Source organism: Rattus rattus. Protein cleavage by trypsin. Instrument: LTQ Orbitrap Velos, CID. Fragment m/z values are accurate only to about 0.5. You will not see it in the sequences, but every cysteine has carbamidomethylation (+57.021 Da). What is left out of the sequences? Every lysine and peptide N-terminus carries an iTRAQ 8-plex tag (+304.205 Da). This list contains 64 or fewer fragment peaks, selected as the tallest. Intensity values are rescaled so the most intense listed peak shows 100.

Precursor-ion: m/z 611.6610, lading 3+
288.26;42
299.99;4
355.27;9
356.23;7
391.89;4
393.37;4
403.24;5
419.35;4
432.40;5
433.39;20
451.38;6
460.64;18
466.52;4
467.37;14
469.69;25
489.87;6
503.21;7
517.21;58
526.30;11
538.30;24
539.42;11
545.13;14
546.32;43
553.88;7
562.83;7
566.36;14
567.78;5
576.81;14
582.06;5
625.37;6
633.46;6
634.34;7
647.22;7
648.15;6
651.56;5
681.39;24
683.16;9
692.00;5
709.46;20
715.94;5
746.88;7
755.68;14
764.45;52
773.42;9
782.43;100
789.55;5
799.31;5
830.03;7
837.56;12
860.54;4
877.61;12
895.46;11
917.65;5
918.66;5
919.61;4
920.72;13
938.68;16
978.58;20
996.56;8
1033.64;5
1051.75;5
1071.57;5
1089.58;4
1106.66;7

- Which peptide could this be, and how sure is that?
  QLYQTLTDYDIR (0.99)

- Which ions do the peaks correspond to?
  288.26 is y_2; 355.27 is b_3 2+; 391.89 is y_6 2+; 403.24 is y_3; 433.39 is b_1; 517.21 is b_6-H2O 2+; 526.30 is b_6 2+; 546.32 is b_2; 562.83 is y_9 2+; 566.36 is y_4; 576.81 is b_7 2+; 625.37 is b_8-H2O 2+; 681.39 is y_5; 709.46 is b_3; 715.94 is b_9 2+; 764.45 is b_10-H2O 2+; 773.42 is b_10 2+; 782.43 is y_6; 830.03 is b_11 2+; 837.56 is b_4; 895.46 is y_7; 938.68 is b_5; 978.58 is y_8-H2O; 996.56 is y_8; 1033.64 is b_6-H2O; 1051.75 is b_6